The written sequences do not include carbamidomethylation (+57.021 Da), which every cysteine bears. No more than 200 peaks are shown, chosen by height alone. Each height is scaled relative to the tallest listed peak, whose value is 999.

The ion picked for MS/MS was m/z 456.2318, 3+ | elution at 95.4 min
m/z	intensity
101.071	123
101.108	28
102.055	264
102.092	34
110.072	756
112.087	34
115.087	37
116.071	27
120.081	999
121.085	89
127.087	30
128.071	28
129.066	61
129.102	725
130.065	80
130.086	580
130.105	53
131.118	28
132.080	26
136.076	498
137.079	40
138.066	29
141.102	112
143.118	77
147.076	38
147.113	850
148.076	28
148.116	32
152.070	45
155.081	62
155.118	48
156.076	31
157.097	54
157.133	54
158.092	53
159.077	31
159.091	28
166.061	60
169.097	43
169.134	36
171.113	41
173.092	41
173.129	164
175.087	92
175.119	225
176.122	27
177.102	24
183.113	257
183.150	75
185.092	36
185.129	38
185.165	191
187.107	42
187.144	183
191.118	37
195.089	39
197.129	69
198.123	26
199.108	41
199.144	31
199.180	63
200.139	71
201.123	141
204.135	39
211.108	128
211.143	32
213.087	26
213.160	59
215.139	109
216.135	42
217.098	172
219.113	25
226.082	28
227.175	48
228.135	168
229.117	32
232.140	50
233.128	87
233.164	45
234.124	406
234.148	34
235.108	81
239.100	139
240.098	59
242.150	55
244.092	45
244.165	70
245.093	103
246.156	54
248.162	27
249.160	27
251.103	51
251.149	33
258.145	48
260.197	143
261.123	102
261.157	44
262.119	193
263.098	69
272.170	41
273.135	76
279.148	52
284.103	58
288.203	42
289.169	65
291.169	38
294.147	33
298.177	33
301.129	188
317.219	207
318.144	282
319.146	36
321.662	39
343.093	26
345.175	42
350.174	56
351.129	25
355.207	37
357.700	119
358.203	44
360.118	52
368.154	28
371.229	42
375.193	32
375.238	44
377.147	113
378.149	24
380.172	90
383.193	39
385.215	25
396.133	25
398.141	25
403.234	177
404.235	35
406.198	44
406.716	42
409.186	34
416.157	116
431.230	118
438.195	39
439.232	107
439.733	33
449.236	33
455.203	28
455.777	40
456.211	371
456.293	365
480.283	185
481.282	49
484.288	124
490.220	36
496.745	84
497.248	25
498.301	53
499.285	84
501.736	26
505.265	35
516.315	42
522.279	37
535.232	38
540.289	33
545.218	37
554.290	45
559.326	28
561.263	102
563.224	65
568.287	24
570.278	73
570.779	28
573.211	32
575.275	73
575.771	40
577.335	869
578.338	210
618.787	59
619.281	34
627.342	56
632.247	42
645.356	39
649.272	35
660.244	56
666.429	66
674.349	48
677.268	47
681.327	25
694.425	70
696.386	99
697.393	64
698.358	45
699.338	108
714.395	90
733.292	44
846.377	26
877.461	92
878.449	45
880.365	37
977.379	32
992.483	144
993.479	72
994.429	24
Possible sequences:
#1 INFDYHPYGIK	99%
Chemical formula: C66H91N15O17
Precursor error: +1.3 ppm
Intensity explained: 52%
Bond coverage: 9 of 10
Organism: Caenorhabditis elegans
Precursor neutral mass: 1365.674 Da
Fragment matches: 101.11 = immonium K, 110.07 = immonium H, 120.08 = immonium F, 121.09 = immonium F isotope, 129.10 = y(1)-H2O, 130.09 = y(1)-NH3, 130.11 = y(1)-H2O isotope, 136.08 = immonium Y, 137.08 = immonium Y isotope, 143.12 = int. GI-CO, 147.11 = y(1), 148.12 = y(1) isotope, 171.11 = int. GI, 200.14 = a(2), 211.11 = b(2)-NH3, 228.14 = b(2), 233.13 = int. PY-CO, 234.12 = int. NF-CO, 260.20 = y(2), 261.12 = int. PY, 262.12 = int. NF, 273.14 = int. YH-CO, 289.17 = y(5)++, 301.13 = int. YH, 317.22 = y(3), 318.14 = int. PYG, 319.15 = int. PYG isotope, 357.70 = y(6)++, 358.20 = y(6)++ isotope, 377.15 = int. NFD, 378.15 = int. NFD isotope, 416.16 = int. DYH, 431.23 = int. PYGI, 439.23 = y(7)++, 439.73 = y(7)++ isotope, 455.20 = int. HPYG, 480.28 = y(4), 481.28 = y(4) isotope, 496.75 = y(8)++, 497.25 = y(8)++ isotope, 563.22 = int. FDYH, 570.28 = y(9)++, 570.78 = y(9)++ isotope, 577.34 = y(5), 578.34 = y(5) isotope, 618.79 = y(10)-NH3++, 714.40 = y(6), 877.46 = y(7), 992.48 = y(8), 993.48 = y(8) isotope

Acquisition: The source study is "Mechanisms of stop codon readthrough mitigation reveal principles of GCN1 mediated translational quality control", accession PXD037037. The study covers Caenorhabditis elegans and Homo sapiens. For digestion, trypsin was used. Recorded with HCD fragmentation (instrument: Q Exactive HF).